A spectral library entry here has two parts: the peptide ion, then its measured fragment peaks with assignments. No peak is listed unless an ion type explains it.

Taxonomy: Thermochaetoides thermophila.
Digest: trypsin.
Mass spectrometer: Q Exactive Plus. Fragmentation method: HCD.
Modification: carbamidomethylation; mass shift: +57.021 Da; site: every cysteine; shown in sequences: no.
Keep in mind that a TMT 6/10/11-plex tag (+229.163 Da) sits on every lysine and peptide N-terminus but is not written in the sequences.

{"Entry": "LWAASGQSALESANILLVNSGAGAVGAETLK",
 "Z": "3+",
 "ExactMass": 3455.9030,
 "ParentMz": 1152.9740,
 "mz": [227.174,228.133,230.169,243.133,273.118,341.217,343.253,376.274,386.203,402.161,489.358,529.331,590.406,600.368,671.407,719.449,758.437,790.485,815.459,847.507,943.518,946.578,1017.609,1030.547,1074.633,1083.573,1101.584,1145.672,1186.671,1202.691,1214.671,1289.721,1343.713,1386.740,1403.765,1430.747,1485.804,1501.783,1502.826],
 "intensity": [6,7,12,6,9,6,9,40,7,5,18,10,25,16,23,21,13,20,9,100,26,44,18,21,55,9,49,17,5,29,44,22,33,13,42,9,5,7,23],
 "annotation": ["int(IL)","int(NI)","whole tag","int(LE)","int(SGQ)","int(NIL)","b1","y1","int(SANI)","int(ESAN)","y2","b2","y3","b3","b4","y4","b5","y5","b6","y6","b7","y7","y8","b8","y9","b9-H2O","b9","y10","a10","y11","b10","y12","b11","y13-NH3","y13","b12","y14-NH3","b13","y14"]}
Posterior probability: 99%